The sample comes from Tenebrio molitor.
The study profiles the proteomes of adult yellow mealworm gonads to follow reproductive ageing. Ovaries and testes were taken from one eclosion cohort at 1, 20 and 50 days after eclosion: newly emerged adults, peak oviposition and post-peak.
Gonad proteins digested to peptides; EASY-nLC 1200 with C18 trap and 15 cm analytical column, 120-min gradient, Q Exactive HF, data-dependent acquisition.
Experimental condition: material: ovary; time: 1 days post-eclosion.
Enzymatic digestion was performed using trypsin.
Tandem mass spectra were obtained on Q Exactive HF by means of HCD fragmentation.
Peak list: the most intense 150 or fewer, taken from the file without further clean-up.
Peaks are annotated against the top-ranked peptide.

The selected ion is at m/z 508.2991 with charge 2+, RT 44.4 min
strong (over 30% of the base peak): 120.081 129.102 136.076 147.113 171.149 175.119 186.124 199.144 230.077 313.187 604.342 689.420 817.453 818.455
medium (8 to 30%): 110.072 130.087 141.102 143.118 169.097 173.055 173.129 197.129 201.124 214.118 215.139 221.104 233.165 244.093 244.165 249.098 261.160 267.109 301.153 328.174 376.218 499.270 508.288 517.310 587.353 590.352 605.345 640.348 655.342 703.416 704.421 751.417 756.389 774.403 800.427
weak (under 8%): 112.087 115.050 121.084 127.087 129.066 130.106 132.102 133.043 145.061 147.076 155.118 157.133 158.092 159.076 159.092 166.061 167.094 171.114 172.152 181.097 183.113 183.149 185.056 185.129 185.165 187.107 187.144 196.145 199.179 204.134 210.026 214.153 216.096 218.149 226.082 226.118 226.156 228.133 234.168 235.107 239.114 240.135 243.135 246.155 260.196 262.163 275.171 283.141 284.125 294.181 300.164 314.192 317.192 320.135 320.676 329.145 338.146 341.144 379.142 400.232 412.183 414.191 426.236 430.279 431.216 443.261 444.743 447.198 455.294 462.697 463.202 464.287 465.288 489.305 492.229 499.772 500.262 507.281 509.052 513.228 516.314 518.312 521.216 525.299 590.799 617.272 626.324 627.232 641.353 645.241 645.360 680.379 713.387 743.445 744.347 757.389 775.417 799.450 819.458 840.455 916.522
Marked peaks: 112.087 R-17 immonium | 158.092 y1-17 | 171.149 a2 | 172.152 a2 isotope | 175.119 y1 | 199.144 b2 | 246.155 y2 | 283.141 NVS-18 internal | 300.164 y3-17 | 301.153 NVS internal | 313.187 b3 | 314.192 b3 isotope | 317.192 y3 | 430.279 y4 | 517.310 y5 | 518.312 y5 isotope | 604.342 y6 | 605.345 y6 isotope | 703.416 y7 | 704.421 y7 isotope | 799.450 y8-18 | 800.427 y8-17 | 817.453 y8 | 818.455 y8 isotope | 819.458 y8 2nd isotope | 916.522 y9
Match: VVNVSSLAAR
Match confidence: secure, 99%
Calculated monoisotopic mass: 1014.5822 Da | Intensity explained: 32% | Bond coverage: 9 of 9 | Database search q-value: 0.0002 | Protein match: Uncharacterized protein (GEV33_008517, A0A8J6HH50) | Residues: 520-529 | Stretches of unproven order: none
Looks chimeric with: DGGVVTLTGAK, 2+, precursor 509.28. Ions: 147.113 y1 | 173.055 b2 | 218.149 y2 | 230.077 b3 | 275.171 y3 | 329.145 b4 | 376.218 y4 | 489.305 y5 | 590.352 y6 | 689.420 y7